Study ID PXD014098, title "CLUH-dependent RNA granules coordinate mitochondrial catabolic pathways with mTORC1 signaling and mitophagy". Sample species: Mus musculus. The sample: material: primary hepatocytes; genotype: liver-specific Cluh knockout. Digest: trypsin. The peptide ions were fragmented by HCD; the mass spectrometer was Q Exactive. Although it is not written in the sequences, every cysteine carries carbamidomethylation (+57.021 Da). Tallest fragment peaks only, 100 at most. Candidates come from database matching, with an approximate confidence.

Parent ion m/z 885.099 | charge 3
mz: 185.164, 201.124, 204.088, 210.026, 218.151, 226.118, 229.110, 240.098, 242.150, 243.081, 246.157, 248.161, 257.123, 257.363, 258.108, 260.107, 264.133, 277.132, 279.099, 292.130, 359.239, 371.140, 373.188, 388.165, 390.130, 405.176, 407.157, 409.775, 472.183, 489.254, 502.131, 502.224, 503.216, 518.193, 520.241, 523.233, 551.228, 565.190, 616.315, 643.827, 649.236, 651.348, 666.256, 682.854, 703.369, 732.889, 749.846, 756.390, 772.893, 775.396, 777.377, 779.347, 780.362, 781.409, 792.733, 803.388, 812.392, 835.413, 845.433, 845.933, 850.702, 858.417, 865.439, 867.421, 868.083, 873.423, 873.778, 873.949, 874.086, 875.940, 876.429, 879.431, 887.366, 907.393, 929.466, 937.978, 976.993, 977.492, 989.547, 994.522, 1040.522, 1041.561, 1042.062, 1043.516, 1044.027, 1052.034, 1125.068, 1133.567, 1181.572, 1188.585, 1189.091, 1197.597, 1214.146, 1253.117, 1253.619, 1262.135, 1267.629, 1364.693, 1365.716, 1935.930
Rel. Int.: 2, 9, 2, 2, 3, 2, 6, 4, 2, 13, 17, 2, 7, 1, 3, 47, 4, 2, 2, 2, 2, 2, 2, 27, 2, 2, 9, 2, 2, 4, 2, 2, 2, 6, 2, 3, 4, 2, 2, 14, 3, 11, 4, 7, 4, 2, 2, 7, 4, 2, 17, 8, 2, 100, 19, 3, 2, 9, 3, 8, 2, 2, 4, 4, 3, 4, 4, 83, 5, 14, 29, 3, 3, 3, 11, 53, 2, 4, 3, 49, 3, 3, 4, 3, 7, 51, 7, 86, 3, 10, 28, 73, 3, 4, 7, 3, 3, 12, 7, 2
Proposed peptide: MQQYDLQGQPYGTRNAVLNTEAR
Match probability: 0.99
Other possibilities: none
Mods: none | Protein match: BOS complex subunit NCLN (Ncln, Q8VCM8) | Protein positions: 51-73 | Taxon: Mus musculus | Neutral mass: 2652.275 Da | Stretches of unproven order: M1-Q2, G12-V17, L18-E21, A22-R23
Fragment assignments: 246.157 y(2), 703.369 y(6), 651.348 y(12)++, 732.889 y(13)++, 781.409 y(14)++, 845.433 y(15)++, 873.949 y(16)++, 937.978 y(17)++, 994.522 y(18)++, 1052.034 y(19)++, 1133.567 y(20)++, 1197.597 y(21)++, 260.107 b(2), 388.165 b(3), 551.228 b(4), 666.256 b(5), 779.347 b(6), 907.393 b(7), 772.893 y(14)-NH3++, 865.439 y(16)-NH3++, 929.466 y(17)-NH3++, 1043.516 y(19)-NH3++, 1188.585 y(21)-H2O++, 1189.091 y(21)-NH3++, 1253.117 y(22)-NH3++, 243.081 b(2)-NH3, 371.140 b(3)-NH3, 649.236 b(5)-NH3, 523.233 a(4), 879.431 p-NH3+++, 226.118 internal-QP, 242.150 internal-LQ, 257.123 internal-QQ, 264.133 internal-QY-CO, 279.099 internal-YD, 292.130 internal-QY, 407.157 internal-QYD, 520.241 internal-QYDL, 1253.619 y(22)-NH3++ iso1